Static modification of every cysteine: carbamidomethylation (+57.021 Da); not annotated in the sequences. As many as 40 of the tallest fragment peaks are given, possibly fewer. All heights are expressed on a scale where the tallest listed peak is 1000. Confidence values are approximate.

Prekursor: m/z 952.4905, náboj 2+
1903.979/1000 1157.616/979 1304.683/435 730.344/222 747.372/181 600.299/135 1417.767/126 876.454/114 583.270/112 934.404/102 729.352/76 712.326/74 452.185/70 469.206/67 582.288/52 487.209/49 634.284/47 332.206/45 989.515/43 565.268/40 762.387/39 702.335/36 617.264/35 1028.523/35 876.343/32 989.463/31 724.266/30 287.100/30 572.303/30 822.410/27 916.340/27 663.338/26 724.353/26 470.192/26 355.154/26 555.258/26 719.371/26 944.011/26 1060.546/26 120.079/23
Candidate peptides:
* DNGSLLFPAINVNDSVTK, 0.99
Monoisotopic mass: 1902.9687 Da
Precursor mass error: -1.2 ppm
Backbone bonds with an ion: 9 of 17
Precursor neutral mass: 1902.966 Da
Fragment matches:
  1903.979 p+
  1157.616 y11+
  1304.683 y12+
  730.344 b7-NH3+
  747.372 b7+
  600.299 b6+
  1417.767 y13+
  876.454 y8+
  583.270 b6-NH3+
  729.352 b7-H2O+
  469.206 b5-H2O+
  582.288 b6-H2O+
  487.209 b5+
  989.515 y9+
  762.387 y7+
  1028.523 b10+
  287.100 b3+
  572.303 a6+
  663.338 y6+
  470.192 b5-NH3+
  719.371 a7+
  1060.546 y10+
  120.079 immonium F

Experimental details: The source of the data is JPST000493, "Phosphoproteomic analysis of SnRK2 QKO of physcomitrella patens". Conditions of this sample: organism: Physcomitrella patens. The protein sample was treated with trypsin for digestion. Instrument = TripleTOF 5600.